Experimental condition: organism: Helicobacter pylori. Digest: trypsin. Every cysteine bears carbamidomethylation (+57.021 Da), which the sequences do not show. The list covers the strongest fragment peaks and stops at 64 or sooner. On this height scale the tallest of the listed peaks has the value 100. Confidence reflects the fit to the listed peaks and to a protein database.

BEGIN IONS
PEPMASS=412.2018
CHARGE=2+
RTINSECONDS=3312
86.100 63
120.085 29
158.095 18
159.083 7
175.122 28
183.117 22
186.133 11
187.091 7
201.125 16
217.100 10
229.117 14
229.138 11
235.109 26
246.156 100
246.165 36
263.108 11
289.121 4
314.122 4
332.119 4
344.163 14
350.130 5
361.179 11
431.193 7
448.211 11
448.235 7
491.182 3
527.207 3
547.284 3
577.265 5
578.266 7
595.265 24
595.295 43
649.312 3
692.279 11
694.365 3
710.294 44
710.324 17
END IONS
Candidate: IDFSDAR - 0.99
Modified residues: none; Chemical formula: C35H54N10O13; Calculated mass: 822.3872 Da; Mass error: +2.3 ppm; Share of listed intensity explained: 34%; Backbone bonds with an ion: 5 of 6; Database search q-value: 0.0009; Protein match: Translation initiation factor IF-2 (infB, P55972); Species: Helicobacter pylori; Neutral mass: 822.389 Da
Ions assigned: y1-NH3 = 158.095, a2 = 201.125, b2 = 229.117, y2 = 246.156, y3-NH3 = 344.163, y3 = 361.179, y4-NH3 = 431.193, y4 = 448.211, y5-H2O = 577.265, y5-NH3 = 578.266, y6 = 710.324